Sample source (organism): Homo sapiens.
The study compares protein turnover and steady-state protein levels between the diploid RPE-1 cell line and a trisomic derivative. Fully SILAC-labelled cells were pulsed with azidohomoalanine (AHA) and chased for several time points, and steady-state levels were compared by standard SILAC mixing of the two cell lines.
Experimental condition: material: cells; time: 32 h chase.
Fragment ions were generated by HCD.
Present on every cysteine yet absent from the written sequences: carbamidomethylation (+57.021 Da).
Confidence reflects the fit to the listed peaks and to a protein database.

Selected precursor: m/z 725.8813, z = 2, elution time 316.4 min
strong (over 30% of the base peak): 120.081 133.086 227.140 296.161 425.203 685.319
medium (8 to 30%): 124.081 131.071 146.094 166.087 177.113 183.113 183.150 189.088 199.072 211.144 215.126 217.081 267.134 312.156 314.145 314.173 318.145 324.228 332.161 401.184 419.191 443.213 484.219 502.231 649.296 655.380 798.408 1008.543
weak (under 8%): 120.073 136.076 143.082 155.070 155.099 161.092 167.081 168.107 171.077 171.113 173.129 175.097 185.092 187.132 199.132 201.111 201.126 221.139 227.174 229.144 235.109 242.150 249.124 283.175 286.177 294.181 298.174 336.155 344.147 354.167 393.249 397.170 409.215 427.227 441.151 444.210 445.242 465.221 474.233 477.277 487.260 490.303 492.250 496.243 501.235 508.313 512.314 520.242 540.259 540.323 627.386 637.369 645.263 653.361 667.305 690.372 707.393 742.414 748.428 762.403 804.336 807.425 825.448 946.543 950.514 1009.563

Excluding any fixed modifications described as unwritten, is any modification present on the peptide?
Yes, report acetylation on the N-terminus.

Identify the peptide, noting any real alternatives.
  (+42.01)-ALSEPILPSFSTF (0.99)

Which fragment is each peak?
ion	m/z
y1 +F	166.087
y2 +T	267.134
y3 +S	354.167
y4 +F	501.235
y6 +PS	685.319
y7 +L	798.408
y9 +PI	1008.543
b2 +(+42.01)-AL	227.140
b3 +S	314.173
b4 +E	443.213
b5 +P	540.259
b6 +I	653.361
b9 +LPS	950.514
y2-18	249.124
y3-18	336.155
y6-18	667.305
b3-18	296.161
b4-18	425.203
b7-18	748.428
a3	286.177
internal ST-28	161.092
internal PS-18	167.081
internal ST-18	171.077
internal PI-28	183.150
internal PS	185.092
internal ST	189.088
internal SE-18	199.072
internal PI	211.144
internal SE	217.081
internal IL	227.174
internal SF	235.109
internal PIL	324.228
internal PSF	332.161
internal PSFS	419.191
internal PILPS	508.313
internal PSFST	520.242
internal PILPSF	655.380
F immonium	120.081

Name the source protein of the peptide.
Krueppel-like factor 2 (KLF2, Q9Y5W3), residues 2 to 14.

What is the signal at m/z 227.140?
The m/z 227.140 peak is b2, meaning the first 2 residues (AL), charge 1+.

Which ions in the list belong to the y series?
y1, y2, y3, y4, y6, y7 and y9.

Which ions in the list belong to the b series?
b2, b3, b4, b5, b6 and b9.